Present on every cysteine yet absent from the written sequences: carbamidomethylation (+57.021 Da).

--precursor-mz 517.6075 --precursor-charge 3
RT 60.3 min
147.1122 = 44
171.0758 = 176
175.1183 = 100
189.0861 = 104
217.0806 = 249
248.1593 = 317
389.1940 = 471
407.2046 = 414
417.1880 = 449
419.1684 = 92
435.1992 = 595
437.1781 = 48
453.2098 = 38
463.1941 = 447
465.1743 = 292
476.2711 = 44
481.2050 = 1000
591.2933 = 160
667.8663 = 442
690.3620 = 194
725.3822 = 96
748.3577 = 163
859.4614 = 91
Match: TDFDRLIVDVETK [near certain]
Calculated mass: 1549.7988 Da | Mass error: +1.2 ppm | Matched intensity: 30% | Bonds covered: 8 of 12 | Measured neutral mass: 1549.801 Da | Residues the ladder does not order: F3-L6, V10-E11
Interpreted peaks:
| m/z | ion |
|---|---|
| 147.1122 | y1 |
| 189.0861 | a2 |
| 217.0806 | b2 |
| 248.1593 | y2 |
| 476.2711 | y4 |
| 591.2933 | y5 |
| 667.8663 | y11^2+ |
| 690.3620 | y6 |
| 725.3822 | y12^2+ |
| 748.3577 | b6 |

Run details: The peptides come from proteins digested with trypsin. The spectra were recorded on Q Exactive.